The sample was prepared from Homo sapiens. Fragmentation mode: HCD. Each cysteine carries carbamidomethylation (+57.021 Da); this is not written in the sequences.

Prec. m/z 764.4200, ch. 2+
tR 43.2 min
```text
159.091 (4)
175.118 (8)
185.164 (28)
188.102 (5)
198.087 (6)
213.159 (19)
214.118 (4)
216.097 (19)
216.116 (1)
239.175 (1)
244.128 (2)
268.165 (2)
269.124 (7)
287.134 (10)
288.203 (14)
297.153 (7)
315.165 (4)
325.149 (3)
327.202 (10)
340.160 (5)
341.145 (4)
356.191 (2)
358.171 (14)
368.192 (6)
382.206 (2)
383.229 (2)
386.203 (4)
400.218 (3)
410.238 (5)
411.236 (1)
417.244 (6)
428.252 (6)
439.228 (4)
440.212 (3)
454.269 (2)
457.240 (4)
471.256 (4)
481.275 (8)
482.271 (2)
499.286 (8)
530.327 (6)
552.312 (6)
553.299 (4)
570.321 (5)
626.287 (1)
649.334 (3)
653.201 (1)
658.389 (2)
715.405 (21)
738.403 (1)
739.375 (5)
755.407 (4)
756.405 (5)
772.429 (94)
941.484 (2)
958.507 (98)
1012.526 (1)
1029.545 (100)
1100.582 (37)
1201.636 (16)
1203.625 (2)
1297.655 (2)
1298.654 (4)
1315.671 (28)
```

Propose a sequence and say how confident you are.
IVNTAAWGGQLELR (prob. 99%)

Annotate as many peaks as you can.
y_9 (1029.55), y_8 (958.51), y_7 (772.43), y_10 (1100.58), y_12 (1315.67), a_2 (185.16), y_6 (715.41), b_2 (213.16), int. NT (216.10), y_11 (1201.64), y_2 (288.20), int. NTAA (358.17), int. NTA (287.13), b_3 (327.20), b_5 (499.29), b_5-H2O (481.28), y_1 (175.12), int. NTA-H2O (269.12), int. VNT-H2O (297.15), y_4 (530.33), int. NT-H2O (198.09), y_3 (417.24), b_6-H2O (552.31), b_4 (428.25), b_4-H2O (410.24), b_6 (570.32), b_7-NH3 (739.38), b_7 (756.41), int. NT-CO (188.10), b_6-NH3 (553.30), imm W (159.09), y_12-NH3 (1298.65), p-H2O^2+ (755.41), int. VNTA (386.20), int. VNT (315.17), int. VN (214.12), y_12-H2O^2+ (649.33), y_3-NH3 (400.22), y_12-H2O (1297.66), y_5 (658.39), y_8-NH3 (941.48), int. GGQL (356.19), int. TAA (244.13), y_9-NH3 (1012.53)

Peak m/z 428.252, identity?
m/z 428.252 = b_4; the first 4 residues (IVNT), charge 1+.

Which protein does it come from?
Deubiquitinase OTUD6B (OTUD6B, Q8N6M0), residues 219 to 232.

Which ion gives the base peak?
The identity of the m/z 1029.545 peak is y_9: the last 9 residues (AWGGQLELR), charge 1+.

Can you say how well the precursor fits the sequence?
We calculate m/z 764.4175, so the error is +3.2 ppm.